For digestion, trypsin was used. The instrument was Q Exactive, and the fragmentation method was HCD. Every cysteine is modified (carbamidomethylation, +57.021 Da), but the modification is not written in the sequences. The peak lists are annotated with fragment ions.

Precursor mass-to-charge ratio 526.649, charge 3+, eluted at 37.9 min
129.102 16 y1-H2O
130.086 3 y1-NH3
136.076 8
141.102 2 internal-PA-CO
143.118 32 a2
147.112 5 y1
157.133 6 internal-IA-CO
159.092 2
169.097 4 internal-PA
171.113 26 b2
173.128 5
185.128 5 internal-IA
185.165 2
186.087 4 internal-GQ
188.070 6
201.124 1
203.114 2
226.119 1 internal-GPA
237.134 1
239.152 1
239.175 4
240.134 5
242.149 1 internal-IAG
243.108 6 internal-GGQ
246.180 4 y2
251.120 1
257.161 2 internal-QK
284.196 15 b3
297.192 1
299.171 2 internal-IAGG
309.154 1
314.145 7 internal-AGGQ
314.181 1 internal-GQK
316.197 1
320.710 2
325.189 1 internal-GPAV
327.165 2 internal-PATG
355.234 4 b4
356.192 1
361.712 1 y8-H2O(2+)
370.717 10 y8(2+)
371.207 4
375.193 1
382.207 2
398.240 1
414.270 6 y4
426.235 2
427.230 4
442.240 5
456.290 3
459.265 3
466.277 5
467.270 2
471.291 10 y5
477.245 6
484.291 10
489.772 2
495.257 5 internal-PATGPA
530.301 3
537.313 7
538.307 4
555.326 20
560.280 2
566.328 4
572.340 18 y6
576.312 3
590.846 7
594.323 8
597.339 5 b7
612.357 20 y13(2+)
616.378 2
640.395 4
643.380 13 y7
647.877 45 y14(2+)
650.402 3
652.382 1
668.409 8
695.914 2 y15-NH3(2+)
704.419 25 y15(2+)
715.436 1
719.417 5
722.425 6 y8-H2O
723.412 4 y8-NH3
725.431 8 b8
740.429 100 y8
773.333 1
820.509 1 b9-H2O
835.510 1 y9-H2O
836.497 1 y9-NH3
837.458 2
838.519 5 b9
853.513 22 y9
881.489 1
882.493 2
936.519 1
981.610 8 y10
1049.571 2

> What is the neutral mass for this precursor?
That works out to 1576.925 Da: (m/z − 1.00728) × 3.

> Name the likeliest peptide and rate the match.
AVIAGGQKLPATGPAVK, very high

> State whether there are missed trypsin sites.
The count is 1, after K8.

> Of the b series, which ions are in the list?
b2, b3, b4, b7, b8 and b9.

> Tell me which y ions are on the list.
y1, y2, y4, y5, y6, y7, y8, y9, y10, y13, y14 and y15.